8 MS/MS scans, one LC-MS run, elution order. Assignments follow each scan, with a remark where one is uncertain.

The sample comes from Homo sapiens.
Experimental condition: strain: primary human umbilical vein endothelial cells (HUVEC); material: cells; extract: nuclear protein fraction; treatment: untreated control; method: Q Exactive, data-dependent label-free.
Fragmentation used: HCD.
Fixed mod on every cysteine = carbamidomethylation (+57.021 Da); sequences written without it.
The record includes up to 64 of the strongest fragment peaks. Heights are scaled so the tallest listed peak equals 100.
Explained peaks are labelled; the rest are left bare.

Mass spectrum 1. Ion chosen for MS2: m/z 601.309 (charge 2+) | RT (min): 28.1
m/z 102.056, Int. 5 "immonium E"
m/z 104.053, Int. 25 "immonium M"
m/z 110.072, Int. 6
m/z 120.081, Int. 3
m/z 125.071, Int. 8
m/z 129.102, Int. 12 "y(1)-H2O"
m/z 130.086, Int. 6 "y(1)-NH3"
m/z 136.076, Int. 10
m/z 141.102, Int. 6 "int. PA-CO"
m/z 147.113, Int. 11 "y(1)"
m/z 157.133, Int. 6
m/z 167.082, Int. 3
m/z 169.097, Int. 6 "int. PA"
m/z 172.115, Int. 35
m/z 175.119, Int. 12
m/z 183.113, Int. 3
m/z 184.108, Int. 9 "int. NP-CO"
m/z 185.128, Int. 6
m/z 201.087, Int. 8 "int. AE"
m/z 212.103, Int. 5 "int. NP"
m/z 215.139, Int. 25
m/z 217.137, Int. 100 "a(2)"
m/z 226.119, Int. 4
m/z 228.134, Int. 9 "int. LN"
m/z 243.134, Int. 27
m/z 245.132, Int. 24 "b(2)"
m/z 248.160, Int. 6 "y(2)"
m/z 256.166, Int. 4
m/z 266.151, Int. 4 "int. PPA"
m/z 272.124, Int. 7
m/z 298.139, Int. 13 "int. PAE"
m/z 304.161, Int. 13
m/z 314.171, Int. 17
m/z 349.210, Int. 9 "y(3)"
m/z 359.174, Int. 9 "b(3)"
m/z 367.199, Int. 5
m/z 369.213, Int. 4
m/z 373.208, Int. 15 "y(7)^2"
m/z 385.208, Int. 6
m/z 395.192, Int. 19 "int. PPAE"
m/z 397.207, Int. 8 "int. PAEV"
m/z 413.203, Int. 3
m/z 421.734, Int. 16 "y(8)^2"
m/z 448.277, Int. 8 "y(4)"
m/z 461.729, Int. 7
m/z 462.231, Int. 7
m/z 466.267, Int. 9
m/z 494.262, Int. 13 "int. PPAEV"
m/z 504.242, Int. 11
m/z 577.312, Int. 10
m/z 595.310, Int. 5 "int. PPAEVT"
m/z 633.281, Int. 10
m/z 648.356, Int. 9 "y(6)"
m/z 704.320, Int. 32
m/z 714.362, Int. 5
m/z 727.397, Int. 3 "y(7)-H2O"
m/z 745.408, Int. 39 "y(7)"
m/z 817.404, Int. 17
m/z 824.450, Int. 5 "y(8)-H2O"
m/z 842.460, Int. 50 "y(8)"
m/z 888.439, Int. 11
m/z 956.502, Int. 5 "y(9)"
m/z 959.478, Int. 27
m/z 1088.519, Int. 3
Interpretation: MLNPPAEVTTK isolated at M+1
Estimated probability: 0.65
Other possibilities: MLN[Deamidated]PPAEVTTK 0.25

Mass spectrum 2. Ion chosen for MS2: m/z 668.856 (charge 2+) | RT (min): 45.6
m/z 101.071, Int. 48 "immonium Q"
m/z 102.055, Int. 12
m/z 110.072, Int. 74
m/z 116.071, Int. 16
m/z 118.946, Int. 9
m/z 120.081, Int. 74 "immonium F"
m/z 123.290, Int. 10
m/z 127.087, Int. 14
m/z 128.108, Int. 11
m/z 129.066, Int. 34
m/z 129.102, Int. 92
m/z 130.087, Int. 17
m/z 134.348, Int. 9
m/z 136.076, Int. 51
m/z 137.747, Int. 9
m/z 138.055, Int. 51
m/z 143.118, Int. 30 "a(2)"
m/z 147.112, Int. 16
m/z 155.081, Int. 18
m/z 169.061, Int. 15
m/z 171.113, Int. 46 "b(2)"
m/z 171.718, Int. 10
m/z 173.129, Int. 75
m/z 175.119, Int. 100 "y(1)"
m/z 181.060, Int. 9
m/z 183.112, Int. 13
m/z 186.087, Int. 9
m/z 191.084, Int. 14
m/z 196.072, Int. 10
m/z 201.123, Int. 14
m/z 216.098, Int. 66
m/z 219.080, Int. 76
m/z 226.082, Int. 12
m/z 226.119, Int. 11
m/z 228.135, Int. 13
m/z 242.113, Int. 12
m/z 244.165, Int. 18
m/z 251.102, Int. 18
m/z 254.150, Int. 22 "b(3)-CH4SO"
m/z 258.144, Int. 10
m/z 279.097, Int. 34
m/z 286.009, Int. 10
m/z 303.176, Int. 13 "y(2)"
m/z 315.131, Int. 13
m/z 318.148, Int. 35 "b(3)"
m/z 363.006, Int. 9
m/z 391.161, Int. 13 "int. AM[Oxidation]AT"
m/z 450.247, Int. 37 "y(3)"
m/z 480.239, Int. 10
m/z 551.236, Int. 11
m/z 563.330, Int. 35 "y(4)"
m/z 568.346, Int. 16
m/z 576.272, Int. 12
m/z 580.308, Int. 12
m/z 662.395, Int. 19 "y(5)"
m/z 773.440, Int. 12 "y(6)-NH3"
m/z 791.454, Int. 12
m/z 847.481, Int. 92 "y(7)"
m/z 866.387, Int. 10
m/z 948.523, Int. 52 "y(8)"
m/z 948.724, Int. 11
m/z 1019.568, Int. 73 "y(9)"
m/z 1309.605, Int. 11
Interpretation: VAM[Oxidation]ATGQVLFQR
Estimated probability: 0.99
Modifications: oxidation on M3
Backbone bonds with an ion: 9 of 11

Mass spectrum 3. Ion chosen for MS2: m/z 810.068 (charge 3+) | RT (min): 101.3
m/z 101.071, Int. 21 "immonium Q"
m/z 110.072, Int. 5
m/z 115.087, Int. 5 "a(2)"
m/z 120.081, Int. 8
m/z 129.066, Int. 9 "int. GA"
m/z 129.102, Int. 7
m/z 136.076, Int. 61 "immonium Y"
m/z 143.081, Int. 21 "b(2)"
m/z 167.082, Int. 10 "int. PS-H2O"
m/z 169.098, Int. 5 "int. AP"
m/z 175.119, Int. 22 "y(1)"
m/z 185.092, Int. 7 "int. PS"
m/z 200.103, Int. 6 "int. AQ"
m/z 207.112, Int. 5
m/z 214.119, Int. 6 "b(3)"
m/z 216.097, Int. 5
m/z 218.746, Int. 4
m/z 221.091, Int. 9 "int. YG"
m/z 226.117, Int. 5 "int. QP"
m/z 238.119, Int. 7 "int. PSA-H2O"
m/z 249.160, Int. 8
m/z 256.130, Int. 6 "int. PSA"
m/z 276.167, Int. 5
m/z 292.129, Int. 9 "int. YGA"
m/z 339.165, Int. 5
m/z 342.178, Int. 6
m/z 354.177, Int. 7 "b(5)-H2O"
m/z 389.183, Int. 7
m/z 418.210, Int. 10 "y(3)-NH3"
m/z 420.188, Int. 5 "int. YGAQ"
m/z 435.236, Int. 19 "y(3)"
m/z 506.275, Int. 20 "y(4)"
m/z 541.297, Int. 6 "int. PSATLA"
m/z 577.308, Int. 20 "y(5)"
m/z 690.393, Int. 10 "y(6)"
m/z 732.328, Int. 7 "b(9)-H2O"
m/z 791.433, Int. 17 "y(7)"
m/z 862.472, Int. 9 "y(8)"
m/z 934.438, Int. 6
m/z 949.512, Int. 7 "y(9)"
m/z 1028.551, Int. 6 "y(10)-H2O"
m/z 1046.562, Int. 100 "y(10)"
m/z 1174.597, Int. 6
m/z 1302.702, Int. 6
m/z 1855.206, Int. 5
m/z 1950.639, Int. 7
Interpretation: AAATGSYGAAAAYGAQPSATLAAPYR
Estimated probability: 0.90
Modifications: none
Backbone bonds with an ion: 11 of 25

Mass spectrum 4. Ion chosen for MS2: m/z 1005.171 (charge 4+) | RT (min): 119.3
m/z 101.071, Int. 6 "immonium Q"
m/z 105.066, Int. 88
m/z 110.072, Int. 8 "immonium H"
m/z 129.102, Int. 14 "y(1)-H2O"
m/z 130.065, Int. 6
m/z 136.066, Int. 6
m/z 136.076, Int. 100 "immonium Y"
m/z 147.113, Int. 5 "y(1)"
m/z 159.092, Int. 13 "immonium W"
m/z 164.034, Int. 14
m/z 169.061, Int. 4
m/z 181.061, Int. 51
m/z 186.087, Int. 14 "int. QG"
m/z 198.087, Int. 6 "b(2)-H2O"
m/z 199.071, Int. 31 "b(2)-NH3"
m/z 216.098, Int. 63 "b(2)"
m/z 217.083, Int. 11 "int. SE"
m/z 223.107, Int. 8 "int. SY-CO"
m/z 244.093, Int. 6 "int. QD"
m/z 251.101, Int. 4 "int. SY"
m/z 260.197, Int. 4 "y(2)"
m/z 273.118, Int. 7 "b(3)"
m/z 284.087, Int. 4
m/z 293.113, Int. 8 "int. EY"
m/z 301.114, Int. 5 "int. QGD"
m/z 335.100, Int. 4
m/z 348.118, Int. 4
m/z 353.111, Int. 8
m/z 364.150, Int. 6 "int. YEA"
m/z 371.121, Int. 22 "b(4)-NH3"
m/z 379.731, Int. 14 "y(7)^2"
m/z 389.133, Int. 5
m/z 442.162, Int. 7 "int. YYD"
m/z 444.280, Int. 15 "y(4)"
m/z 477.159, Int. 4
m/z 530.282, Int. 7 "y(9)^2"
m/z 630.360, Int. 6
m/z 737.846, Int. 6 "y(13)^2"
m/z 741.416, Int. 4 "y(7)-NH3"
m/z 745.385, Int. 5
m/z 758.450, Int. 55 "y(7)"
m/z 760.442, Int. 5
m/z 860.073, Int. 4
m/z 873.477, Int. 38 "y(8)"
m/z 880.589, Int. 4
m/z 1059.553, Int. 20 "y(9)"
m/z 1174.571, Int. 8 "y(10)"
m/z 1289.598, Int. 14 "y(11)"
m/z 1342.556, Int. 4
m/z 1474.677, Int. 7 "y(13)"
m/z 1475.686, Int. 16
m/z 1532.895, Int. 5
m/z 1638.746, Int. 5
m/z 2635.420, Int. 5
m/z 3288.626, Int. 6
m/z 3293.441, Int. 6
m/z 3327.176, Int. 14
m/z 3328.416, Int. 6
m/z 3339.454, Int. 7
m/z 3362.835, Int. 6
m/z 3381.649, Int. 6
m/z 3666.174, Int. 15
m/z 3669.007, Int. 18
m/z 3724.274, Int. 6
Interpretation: SQGDSEYYDYGHGEVQDSYEAYGQDDWN[Deamidated]GTRPSLK
Estimated probability: 0.90
Modifications: deamidation on N28
Backbone bonds with an ion: 11 of 34

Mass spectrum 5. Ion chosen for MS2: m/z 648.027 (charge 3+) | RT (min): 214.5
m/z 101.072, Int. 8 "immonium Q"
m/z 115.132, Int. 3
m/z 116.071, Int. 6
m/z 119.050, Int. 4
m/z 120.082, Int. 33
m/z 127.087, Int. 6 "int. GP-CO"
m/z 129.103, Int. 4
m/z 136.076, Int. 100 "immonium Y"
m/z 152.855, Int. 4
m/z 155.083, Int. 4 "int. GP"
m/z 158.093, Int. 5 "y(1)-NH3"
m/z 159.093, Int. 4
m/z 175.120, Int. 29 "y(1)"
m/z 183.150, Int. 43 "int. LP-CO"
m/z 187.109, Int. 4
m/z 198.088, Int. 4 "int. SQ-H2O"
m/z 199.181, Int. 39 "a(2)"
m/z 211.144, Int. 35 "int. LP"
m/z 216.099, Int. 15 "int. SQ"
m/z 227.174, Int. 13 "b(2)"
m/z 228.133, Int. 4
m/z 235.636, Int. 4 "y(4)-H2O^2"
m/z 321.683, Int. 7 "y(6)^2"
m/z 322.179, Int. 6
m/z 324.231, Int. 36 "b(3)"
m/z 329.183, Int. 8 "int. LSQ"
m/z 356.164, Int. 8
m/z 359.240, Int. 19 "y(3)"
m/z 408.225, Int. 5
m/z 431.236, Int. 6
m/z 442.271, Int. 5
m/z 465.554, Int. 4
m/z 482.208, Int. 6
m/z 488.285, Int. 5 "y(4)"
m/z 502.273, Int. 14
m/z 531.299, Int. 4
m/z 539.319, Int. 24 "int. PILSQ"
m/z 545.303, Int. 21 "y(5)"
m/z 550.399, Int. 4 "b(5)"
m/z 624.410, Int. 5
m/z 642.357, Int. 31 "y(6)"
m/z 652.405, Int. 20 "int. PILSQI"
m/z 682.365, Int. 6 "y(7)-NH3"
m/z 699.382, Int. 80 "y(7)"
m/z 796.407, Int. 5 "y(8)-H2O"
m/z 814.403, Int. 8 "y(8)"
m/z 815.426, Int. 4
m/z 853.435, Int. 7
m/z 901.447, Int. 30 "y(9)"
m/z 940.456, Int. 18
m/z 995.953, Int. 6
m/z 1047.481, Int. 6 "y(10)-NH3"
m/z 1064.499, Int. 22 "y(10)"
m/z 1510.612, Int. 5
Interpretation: LLPILSQIYSDGPGEALR
Estimated probability: 0.99
Modifications: none
Backbone bonds with an ion: 12 of 17

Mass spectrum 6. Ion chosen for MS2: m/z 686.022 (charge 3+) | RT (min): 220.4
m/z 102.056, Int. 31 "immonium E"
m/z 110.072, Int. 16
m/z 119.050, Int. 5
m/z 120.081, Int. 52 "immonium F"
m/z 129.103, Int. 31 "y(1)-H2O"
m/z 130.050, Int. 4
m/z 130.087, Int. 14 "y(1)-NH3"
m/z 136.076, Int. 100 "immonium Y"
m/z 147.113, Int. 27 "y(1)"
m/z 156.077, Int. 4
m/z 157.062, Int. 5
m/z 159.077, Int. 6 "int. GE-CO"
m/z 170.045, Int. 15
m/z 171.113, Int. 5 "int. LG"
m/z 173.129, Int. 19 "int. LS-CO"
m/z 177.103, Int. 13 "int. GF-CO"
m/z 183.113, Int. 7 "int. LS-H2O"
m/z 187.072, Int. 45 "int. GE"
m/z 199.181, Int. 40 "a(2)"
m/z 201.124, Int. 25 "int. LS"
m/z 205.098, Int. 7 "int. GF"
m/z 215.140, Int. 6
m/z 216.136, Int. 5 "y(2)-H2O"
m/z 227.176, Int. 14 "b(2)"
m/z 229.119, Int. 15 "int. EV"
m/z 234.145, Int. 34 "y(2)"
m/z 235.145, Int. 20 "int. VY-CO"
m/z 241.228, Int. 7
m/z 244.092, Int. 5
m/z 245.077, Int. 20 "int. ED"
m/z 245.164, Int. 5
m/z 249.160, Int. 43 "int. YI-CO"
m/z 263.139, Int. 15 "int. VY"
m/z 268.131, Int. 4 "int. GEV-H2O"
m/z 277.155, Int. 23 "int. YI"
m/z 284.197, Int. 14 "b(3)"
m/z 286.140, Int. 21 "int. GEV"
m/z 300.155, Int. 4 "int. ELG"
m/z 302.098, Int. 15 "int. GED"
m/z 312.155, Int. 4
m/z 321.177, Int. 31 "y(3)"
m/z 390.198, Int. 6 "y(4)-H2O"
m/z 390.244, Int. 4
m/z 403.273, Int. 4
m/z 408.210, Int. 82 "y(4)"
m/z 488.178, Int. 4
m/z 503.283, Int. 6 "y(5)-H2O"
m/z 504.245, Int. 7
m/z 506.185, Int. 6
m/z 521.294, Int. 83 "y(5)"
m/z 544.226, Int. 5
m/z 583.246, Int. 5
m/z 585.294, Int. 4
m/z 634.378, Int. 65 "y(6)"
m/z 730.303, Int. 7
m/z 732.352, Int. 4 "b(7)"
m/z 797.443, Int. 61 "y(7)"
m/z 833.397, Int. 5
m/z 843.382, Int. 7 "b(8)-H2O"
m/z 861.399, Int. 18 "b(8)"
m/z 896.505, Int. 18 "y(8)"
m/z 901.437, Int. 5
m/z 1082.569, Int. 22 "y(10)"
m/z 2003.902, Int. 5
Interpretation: ILGFGEDELGEVYILSSSK
Estimated probability: 0.99
Modifications: none
Backbone bonds with an ion: 13 of 18

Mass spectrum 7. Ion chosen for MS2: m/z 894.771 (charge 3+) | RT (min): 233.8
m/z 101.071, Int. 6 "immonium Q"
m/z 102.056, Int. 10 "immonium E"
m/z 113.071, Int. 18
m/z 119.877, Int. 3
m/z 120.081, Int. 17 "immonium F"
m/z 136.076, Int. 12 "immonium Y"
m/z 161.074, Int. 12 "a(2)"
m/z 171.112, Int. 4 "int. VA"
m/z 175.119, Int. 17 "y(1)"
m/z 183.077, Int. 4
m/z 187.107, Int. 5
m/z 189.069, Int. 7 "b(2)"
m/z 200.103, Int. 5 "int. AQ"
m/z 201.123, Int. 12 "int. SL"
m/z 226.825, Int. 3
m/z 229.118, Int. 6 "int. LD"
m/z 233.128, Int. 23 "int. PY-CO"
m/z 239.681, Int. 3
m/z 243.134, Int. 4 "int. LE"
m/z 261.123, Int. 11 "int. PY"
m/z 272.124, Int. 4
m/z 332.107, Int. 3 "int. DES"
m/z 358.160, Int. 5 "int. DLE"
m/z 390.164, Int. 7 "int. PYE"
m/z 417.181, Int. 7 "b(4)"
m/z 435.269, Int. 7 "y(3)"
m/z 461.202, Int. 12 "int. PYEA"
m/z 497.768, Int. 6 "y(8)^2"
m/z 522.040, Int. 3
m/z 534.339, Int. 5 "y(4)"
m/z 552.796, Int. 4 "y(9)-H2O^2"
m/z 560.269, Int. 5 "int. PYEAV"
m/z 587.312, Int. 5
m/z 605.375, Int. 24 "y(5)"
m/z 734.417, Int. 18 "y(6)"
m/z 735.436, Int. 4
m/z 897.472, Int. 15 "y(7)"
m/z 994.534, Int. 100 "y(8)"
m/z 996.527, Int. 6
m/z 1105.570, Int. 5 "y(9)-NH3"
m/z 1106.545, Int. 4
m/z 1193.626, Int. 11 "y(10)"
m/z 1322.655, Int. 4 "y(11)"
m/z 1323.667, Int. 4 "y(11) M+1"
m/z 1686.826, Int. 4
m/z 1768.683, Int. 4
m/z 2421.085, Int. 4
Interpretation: GMLDVADESLTDLEAQPYEAVFLR
Estimated probability: 0.90
Modifications: none
Backbone bonds with an ion: 11 of 23

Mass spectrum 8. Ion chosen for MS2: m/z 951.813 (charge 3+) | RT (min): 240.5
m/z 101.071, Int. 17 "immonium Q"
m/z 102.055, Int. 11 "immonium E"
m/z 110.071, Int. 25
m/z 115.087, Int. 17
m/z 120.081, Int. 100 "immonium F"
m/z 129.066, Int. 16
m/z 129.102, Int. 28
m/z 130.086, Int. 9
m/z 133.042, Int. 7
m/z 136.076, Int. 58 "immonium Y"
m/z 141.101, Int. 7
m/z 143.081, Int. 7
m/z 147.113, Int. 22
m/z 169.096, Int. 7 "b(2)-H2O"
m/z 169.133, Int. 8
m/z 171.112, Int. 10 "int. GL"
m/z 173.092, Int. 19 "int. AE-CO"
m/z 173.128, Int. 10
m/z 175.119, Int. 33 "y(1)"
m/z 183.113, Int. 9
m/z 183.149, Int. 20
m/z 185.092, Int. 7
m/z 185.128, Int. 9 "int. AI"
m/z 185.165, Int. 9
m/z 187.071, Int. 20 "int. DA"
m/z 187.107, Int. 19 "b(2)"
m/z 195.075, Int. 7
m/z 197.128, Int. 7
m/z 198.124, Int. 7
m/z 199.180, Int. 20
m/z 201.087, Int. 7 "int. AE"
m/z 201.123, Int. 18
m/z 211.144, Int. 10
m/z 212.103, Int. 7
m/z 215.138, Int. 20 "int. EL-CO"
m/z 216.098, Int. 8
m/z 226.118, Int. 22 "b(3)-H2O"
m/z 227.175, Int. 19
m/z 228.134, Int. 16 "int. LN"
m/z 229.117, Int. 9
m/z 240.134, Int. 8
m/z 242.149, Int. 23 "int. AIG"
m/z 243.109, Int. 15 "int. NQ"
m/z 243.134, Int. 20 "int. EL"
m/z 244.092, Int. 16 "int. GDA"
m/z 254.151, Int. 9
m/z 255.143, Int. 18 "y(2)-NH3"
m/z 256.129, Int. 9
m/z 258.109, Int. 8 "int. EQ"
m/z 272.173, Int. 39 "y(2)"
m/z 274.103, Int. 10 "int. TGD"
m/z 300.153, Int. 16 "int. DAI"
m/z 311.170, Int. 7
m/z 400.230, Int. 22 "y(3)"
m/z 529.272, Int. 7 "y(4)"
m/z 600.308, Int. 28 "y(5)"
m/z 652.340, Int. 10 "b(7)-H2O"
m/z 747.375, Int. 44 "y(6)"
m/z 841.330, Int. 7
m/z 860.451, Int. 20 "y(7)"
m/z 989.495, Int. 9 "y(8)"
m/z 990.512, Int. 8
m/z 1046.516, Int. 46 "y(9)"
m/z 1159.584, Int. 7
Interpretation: SVGLNQAIAFTGDAYDAIGELFAEQPR
Estimated probability: 0.90
Modifications: none
Backbone bonds with an ion: 10 of 26